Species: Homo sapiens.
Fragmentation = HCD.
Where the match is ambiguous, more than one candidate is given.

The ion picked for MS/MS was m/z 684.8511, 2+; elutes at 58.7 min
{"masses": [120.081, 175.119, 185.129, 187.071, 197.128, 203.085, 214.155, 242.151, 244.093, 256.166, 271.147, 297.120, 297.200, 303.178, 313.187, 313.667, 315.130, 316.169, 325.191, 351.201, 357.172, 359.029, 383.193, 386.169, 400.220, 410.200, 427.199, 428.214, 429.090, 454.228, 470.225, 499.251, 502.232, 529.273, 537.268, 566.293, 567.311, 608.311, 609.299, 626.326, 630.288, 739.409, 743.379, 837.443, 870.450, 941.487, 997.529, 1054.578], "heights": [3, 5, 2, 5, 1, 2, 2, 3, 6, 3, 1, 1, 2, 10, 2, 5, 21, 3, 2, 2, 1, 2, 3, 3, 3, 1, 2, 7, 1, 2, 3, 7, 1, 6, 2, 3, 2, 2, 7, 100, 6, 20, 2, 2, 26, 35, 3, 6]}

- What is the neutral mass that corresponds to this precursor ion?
  Subtract 1.00728 from the m/z and multiply the result by 2: 1367.688 Da.

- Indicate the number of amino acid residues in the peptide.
  Its length is 12 residues.

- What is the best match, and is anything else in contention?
  ADQIAMLPPEQR
Reliability: 99%

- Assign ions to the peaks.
  y1 = 175.119 | y2 = 303.178 | y4 = 529.273 | y5 = 626.326 | y6 = 739.409 | y7 = 870.450 | y8 = 941.487 | y9 = 1054.578 | b2 = 187.071 | b3 = 315.130 | b4 = 428.214 | b5 = 499.251 | b6 = 630.288 | b7 = 743.379 | y5-H2O = 608.311 | y5-NH3 = 609.299 | b3-H2O = 297.120 | b4-H2O = 410.200 | a4 = 400.220 | internal IA = 185.129 | internal AM = 203.085 | internal QI-CO = 214.155 | internal QI = 242.151 | internal DQ = 244.093 | internal QIA = 313.187 | internal IAM = 316.169

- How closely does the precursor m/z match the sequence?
  Error +0.7 ppm vs. calculated m/z 684.8506.